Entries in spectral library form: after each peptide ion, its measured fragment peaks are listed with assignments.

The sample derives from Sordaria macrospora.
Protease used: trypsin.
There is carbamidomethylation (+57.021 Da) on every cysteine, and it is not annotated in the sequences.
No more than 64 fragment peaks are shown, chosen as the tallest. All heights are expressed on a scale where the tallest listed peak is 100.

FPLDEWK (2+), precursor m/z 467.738
70.061 2
72.081 5
74.060 3
84.081 6 immonium K-NH3
86.097 13 immonium L/I
119.081 2
120.081 100 immonium F
126.420 1
129.102 14 y1-H2O
130.065 2
130.086 7 y1-NH3
136.076 3
147.113 13 y1
159.091 9 immonium W
173.128 2
175.118 2
183.149 22 internal PL-CO
197.236 1
211.144 9 internal PL
217.133 17 a2
221.129 8
229.117 4 internal LD
245.076 2 internal DE
245.127 7 b2
249.123 3
288.171 3
298.152 1
315.181 1 y2-H2O
316.165 3 y2-NH3
326.170 11 internal PLD
333.191 32 y2
358.161 8 internal LDE
394.202 81 y6^2
427.218 3
431.153 1 internal DEW
444.227 7 y3-H2O
455.214 15 internal PLDE
462.235 7 y3
473.239 1 b4
516.242 2
544.235 2
573.334 3
577.261 29 y4
613.302 5
641.288 4 internal PLDEW
659.299 1
686.413 6
690.346 39 y5
705.374 3
787.399 26 y6
966.857 1
Chance of being right: 99%

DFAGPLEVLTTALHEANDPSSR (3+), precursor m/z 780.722
175.086 4
175.119 3 y1
183.149 10 internal PL-CO
196.438 4
211.144 6 internal PL
217.097 3
226.118 4 internal AGP
235.108 86 a2
263.103 48 b2
268.165 4 internal GPL
304.129 7
311.207 3
316.128 3 b3-H2O
334.140 12 b3
340.186 11 internal PLE
346.138 2
369.210 3
391.160 5 b4
397.208 5 internal GPLE
428.285 2
439.256 10 internal PLEV
446.235 100 y4
468.253 2
496.273 4
506.726 2 y9^2
561.262 2 y5
567.209 2
609.358 2
650.997 4
675.308 6 y6
700.334 2
746.344 14 y7
756.371 4 y14^2
756.876 9
805.908 4 y15^2
806.412 11
861.919 3 y16-NH3^2
865.471 2
870.929 7
875.379 20 y8
927.468 4
953.441 2
975.493 3 y18^2
975.998 10
1004.001 5 y19^2
1004.511 15
1012.444 36 y9
1040.024 6 b20^2
1066.513 7
1125.534 18 y10
1165.579 4
1196.573 15 y11
1294.612 7
1297.603 19 y12
1398.647 21 y13
1408.698 2
1504.737 4
1505.760 8
1511.748 10 y14
1561.763 5
1562.798 8
1610.789 3 y15
1632.811 4
1739.847 14 y16
Chance of being right: 99%

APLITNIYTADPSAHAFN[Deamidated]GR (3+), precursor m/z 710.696
169.098 13 b2
173.092 1 internal TA
181.049 3
183.150 7 internal PL-CO
200.140 4
211.144 10 internal PL
216.098 10 internal TN
229.118 2
232.141 24 y2
240.098 5
265.120 3 internal YT
282.182 21 b3
288.119 1 internal TAD
301.839 2
311.172 4 internal ITN-H2O
324.228 3 internal PLI
329.182 8 internal ITN
339.167 3
367.271 7 a4
395.267 5 b4
442.267 2 internal LITN
451.184 4 internal YTAD
479.732 6
492.250 1
494.235 6 y4
539.311 1
565.270 12 y5
593.338 1 b6-NH3
601.318 2
608.339 2
610.357 2 b6
626.271 2
637.324 1
652.412 1
687.345 1
702.331 19 y6
704.323 3 y13^2
704.817 7
706.407 1 b7-NH3
714.856 2
723.437 6 b7
726.318 5
737.382 5
773.366 3 y7
818.381 2
836.450 3
853.394 2
860.396 4 y8
868.900 5
925.433 2
957.454 100 y9
1072.469 12
1072.490 2 y10
1072.700 1
1078.570 1
1143.507 13 y11
1174.605 2
1207.599 2
1244.559 5 y12
1244.590 10
1245.557 7 y12 iso1
1317.674 8
1407.619 8 y13
1408.609 12
Chance of being right: 98%

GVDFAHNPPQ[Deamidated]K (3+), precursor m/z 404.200
84.080 8 immonium K-NH3
110.072 11 immonium H
120.081 7 immonium F
129.102 100 a2
130.086 7 y1-NH3
136.076 1
147.113 12 y1
157.097 15 b2
175.086 2
181.108 1 internal AH-CO
197.260 2
209.103 6 internal AH
227.102 2 internal PQ[Deamidated]
235.108 30 internal DF-CO
252.110 6 internal HN
258.145 3 y2-H2O
263.103 10 internal DF
272.123 2 b3
276.155 3 y2
323.146 3 internal AHN
342.166 5
356.171 1 internal FAH
361.185 10 y6^2
373.208 8 y3
377.156 1
396.702 7 y7^2
443.202 3
452.251 2 y4-H2O
470.261 38 y4
471.200 6 internal DFAH
519.234 2 y9-NH3^2
522.250 1
527.751 11 y9^2
540.221 2
557.248 2
566.296 1
567.272 3 y5-NH3
575.259 1
584.304 14 y5
585.237 16
647.302 4
682.297 5
721.365 9 y6
792.401 11 y7
908.386 3
Chance of being right: 99%